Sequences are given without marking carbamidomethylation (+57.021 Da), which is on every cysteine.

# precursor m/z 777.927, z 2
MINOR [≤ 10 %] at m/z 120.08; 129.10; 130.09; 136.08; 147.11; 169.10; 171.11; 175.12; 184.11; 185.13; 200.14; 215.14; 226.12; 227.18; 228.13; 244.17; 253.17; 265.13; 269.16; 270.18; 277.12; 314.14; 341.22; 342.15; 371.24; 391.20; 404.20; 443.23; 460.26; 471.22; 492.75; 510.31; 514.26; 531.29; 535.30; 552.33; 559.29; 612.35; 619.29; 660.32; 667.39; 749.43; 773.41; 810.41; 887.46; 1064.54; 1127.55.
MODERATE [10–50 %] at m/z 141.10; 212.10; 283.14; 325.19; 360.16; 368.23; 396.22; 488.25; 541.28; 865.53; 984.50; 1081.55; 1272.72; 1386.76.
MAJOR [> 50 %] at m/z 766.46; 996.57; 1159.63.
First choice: APNLYMVPQGIRPV
Est. probability: 99%
Close rivals: none found
Molecular formula: C71H115N19O18S
Share of listed intensity explained: 74%
Protein match: Myoferlin (MYOF, Q9NZM1)
Precursor neutral mass: 1553.839 Da
Residues whose order the peaks leave open: A1-P2, P8-I11, P13-V14
Matched peaks: 136.08 [Imm-Y], 141.10 [a2], 169.10 [b2], 171.11 [GI internal], 184.11 [PN-CO internal], 200.14 [NL-CO internal], 212.10 [PN internal], 215.14 [y2], 226.12 [PQ internal], 228.13 [NL internal], 265.13 [b3-H2O], 283.14 [b3], 325.19 [PNL internal], 368.23 [a4], 371.24 [y3], 391.20 [NLY internal], 396.22 [b4], 488.25 [PNLY internal], 531.29 [a5], 541.28 [b5-H2O], 552.33 [PQGIR internal], 559.29 [b5], 619.29 [PNLYM internal], 749.43 [y7-NH3], 766.46 [y7], 865.53 [y8], 996.57 [y9], 1159.63 [y10], 1272.72 [y11], 1386.76 [y12]

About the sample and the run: Source species: Homo sapiens. The sample: clinical group: histologically normal; time: adult; material: monocytes; extract: basic reversed-phase peptide fractionation; method: basic reversed-phase fractionation, LTQ Orbitrap Elite; fraction: 02. Dissociation method: HCD.